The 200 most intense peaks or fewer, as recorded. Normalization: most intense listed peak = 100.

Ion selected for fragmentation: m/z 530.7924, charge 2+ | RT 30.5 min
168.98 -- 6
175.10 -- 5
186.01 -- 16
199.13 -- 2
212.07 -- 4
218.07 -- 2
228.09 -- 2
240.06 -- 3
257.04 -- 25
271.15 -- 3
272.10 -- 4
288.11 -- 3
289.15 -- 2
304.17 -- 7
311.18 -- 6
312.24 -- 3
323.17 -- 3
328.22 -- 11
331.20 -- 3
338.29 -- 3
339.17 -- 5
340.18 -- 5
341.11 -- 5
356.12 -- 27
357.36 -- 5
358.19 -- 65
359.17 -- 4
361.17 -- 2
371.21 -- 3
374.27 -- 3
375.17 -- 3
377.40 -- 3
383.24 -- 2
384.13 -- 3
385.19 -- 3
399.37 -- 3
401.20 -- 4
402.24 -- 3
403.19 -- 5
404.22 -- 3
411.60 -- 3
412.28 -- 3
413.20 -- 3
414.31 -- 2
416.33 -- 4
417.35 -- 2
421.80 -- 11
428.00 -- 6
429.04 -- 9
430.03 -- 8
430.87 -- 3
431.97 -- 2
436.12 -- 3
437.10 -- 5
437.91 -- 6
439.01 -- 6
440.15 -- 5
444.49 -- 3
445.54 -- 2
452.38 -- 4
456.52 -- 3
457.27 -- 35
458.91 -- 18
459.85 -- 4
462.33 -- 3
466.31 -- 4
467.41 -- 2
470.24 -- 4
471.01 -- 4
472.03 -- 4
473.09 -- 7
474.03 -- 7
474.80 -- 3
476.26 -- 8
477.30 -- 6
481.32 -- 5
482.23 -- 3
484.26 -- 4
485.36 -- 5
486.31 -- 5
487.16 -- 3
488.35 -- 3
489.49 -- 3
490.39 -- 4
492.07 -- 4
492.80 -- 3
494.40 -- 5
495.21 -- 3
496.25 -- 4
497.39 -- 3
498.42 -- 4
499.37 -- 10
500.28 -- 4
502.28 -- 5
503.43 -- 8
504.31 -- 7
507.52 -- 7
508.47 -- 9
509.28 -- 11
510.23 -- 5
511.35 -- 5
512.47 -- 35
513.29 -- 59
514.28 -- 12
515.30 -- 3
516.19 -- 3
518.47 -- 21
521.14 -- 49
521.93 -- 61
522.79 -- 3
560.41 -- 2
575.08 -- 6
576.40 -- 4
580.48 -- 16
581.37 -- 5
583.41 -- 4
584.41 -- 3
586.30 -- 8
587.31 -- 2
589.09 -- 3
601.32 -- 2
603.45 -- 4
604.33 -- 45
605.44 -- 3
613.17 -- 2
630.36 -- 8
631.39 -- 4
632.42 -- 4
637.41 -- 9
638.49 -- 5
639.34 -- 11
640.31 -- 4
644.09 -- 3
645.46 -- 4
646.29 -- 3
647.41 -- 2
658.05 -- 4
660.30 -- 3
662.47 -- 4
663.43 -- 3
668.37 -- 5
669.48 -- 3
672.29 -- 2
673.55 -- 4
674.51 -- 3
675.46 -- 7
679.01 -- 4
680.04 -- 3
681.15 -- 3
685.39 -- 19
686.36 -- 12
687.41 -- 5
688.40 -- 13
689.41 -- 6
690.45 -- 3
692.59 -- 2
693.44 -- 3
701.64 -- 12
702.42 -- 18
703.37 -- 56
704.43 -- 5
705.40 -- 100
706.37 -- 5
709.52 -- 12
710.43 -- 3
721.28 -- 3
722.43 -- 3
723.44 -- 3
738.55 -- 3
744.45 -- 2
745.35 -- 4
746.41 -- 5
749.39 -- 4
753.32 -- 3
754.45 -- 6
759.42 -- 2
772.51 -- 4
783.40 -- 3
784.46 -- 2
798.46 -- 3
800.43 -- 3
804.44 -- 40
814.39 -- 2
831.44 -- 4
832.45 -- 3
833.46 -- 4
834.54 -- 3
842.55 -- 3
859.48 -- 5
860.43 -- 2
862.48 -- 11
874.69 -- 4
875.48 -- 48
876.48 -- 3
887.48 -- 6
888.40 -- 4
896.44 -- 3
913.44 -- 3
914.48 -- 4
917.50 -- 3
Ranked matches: {"GQAVTFVPNK": "high"}
Monoisotopic mass: 1059.5713 Da
Residues whose order the peaks leave open: G1-Q2, F6-V7
Explained peaks:
  705.40 y6
  358.19 y3
  521.93 prec-H2O 2+
  703.37 b7
  875.48 y8
  604.33 y5
  804.44 y7
  457.27 y4 or b5
  356.12 b4
  257.04 b3
  685.39 b7-H2O
  186.01 b2
  688.40 y6-NH3
  328.22 a4
  689.41 y6-NH3 isotope
  339.17 b4-NH3
  706.37 y6 isotope
  704.43 b7 isotope
  359.17 y3 isotope
  914.48 b9
  800.43 b8
  240.06 b3-NH3
  876.48 y8 isotope
  605.44 y5 isotope

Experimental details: Proteolysis was carried out with trypsin. Mass spectrometer: LTQ Orbitrap Velos. Fragmentation method: CID. The fragment scans are low resolution (about ±0.5 m/z).